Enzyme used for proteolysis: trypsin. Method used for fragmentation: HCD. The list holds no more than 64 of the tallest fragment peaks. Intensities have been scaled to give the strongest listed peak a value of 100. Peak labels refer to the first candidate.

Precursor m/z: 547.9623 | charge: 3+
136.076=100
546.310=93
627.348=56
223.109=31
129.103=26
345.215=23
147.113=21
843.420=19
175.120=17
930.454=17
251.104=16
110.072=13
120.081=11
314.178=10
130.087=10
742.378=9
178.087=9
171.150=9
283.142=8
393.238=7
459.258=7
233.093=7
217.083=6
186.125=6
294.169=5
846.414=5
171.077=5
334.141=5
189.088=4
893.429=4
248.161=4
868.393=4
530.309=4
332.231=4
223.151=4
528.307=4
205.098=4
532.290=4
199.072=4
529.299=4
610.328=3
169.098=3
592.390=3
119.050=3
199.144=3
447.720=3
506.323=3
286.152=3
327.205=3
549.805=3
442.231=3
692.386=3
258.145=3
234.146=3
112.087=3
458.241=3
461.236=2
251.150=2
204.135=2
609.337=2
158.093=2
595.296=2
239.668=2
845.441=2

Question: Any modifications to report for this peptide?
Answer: No, none to report.

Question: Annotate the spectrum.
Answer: imm. H = 110.072; imm. R-NH3 = 112.087; imm. F = 120.081; y1-H2O = 129.103; y1-NH3 = 130.087; y1 = 147.113; b2 = 294.169; y3 = 332.231; b3 = 393.238; b8(2+) = 461.236; b4 = 506.323; y5 = 592.390; b6 = 692.386

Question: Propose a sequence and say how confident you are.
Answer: {"RHVIGENDEFIGKK": 0.95}

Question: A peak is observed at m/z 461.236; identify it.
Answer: m/z 461.236 is b8(2+): the first 8 residues (RHVIGEND), charge 2+.

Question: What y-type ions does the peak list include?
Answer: y1, y3 and y5.